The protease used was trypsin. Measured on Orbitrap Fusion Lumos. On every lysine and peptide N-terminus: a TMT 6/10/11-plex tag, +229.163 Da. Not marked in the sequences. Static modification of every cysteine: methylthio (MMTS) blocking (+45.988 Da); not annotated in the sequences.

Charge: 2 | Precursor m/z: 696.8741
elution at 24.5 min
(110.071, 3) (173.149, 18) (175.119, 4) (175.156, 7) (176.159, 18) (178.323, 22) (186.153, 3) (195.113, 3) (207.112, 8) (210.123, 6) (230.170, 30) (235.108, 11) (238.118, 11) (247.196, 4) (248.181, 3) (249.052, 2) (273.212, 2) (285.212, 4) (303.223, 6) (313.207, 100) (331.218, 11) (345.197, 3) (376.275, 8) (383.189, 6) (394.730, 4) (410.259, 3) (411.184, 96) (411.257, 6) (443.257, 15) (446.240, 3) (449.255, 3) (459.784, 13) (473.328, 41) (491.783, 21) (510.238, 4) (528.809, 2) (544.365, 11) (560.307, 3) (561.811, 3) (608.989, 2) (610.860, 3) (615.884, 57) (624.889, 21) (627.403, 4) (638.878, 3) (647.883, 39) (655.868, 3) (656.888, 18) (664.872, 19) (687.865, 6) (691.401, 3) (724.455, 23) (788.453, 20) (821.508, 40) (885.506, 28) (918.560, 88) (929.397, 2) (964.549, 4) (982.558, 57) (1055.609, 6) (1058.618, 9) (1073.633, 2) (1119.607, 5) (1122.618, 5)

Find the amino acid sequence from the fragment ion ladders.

The precursor's neutral mass is 1391.734 Da, given m/z 696.8741 and charge 2+.

The y-ion series, read from the C-terminus, with a start of 19.018 (water plus a proton):
y1 376.275: +357.257 = K(+229.16)
y2 473.328: +97.053 = P
y3 544.365: +71.037 = A
y4 691.401: +147.036 = M(+15.99)
y5 788.453: +97.052 = P
y6 885.506: +97.053 = P
y7 982.558: +97.052 = P
End of the y ladder to MH+: 410.18 = T(+79.97) with the terminal +229.16

The matched sequence, T(ph)PPPM(ox)APK, has a theoretical mass of 1391.729 Da.

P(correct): 99%
Ions assigned: 376.275 [y1], 473.328 [y2], 544.365 [y3], 691.401 [y4], 788.453 [y5], 394.730 [y5 2+], 885.506 [y6], 443.257 [y6 2+], 982.558 [y7], 491.783 [y7 2+], 411.184 [b1], 627.403 [y4-CH4SO], 724.455 [y5-CH4SO], 821.508 [y6-CH4SO], 411.257 [y6-CH4SO 2+], 918.560 [y7-CH4SO], 459.784 [y7-CH4SO 2+], 410.259 [b2-H3PO4], 383.189 [a1], 647.883 [precursor-H3PO4 2+], 664.872 [precursor-CH4SO 2+], 687.865 [precursor-H2O 2+], 510.238 [int. PPPM(ox)A], 230.170 [cleaved tag]